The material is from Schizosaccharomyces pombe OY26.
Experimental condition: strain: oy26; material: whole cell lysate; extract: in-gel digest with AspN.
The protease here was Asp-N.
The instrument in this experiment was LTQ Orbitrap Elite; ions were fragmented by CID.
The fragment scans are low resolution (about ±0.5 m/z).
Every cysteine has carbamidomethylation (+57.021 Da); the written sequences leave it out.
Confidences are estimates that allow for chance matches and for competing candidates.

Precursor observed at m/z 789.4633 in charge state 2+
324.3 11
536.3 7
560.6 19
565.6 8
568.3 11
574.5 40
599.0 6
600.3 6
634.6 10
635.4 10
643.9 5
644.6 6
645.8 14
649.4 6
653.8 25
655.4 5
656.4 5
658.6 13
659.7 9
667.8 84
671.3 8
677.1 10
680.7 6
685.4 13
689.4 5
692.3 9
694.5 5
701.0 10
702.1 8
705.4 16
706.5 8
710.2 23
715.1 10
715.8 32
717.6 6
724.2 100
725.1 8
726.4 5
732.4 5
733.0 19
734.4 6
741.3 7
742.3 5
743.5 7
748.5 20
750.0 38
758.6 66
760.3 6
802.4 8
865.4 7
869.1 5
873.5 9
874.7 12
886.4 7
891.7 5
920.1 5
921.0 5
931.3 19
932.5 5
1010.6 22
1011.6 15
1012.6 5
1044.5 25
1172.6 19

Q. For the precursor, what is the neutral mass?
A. 1576.912 Da, i.e. (m/z − 1.00728) × 2.

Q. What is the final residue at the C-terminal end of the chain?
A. L/I = leucine or isoleucine.

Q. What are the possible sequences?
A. HLKRVAAPHHWLL (high)

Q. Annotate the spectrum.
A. 568.3 = y4, 802.4 = y6, 600.3 = y10 2+, 634.6 = b5, 1010.6 = b9, 574.5 = b10 2+, 667.8 = b11 2+, 724.2 = b12 2+, 758.6 = b7-H2O, 748.5 = a7, 705.4 = y5 or b6, 873.5 = y7 or b8, 1011.6 = b9 M+1

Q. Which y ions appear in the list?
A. y4, y6 and y10.

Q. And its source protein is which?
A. Small ribosomal subunit protein eS4B (rps402, Q9USW5), residues 8 to 20 (shared; other genes: 2).

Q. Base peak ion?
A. It is b12 2+ at m/z 724.2: the first 12 residues (HLKRVAAPHHWL), charge 2+.